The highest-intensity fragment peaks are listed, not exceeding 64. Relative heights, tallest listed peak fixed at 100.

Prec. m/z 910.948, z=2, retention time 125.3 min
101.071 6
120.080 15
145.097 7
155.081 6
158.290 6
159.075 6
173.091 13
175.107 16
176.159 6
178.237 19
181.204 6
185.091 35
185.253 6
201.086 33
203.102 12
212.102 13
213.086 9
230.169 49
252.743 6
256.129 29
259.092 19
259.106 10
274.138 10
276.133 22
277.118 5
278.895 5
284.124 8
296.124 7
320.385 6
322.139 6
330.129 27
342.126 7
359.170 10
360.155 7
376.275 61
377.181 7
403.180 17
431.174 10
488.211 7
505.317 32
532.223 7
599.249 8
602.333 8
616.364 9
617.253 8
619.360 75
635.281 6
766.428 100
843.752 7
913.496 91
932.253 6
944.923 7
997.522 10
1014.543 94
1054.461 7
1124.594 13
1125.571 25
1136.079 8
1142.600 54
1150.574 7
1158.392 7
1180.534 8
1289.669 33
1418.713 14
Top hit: TTAEEFQTFFNEK[+229.1629] - secure, 99%
Modified residues: a TMT 6/10/11-plex tag on K13; Chemical formula: C80[13C]4H122N17[15N]O27; Calculated monoisotopic mass: 1819.8831 Da; Share of listed intensity explained: 82%; Bond coverage: 11 of 12; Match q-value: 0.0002; Organism: Felis catus; Precursor neutral mass: 1819.881 Da; Order not fixed by the main ion series: none
Fragment annotation:
Q immonium 101.071
F immonium 120.080
TA-CO internal 145.097
TA-H2O internal 155.081
TA internal 173.091
a2 175.107
b2-H2O 185.091
AE internal 201.086
b2 203.102
intact tag 230.169
b3-H2O 256.129
EE internal 259.092
EF-H2O internal 259.106
b3 274.138
FQ internal 276.133
EF internal 277.118
AEE internal 330.129
FQT-H2O internal 359.170
y1 376.275
FQT internal 377.181
b4 403.180
TAEE internal 431.174
y2 505.317
b5 532.223
y3-NH3 602.333
y3 619.360
y4 766.428
y5 913.496
y6-NH3 997.522
y6 1014.543
y7-H2O 1124.594
y7-NH3 1125.571
y7 1142.600
y8 1289.669
y9 1418.713

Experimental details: Sample source (organism): Felis catus. Sample conditions: material: kidney cortex. The protein sample was treated with trypsin for digestion. Measured on Orbitrap Fusion Lumos.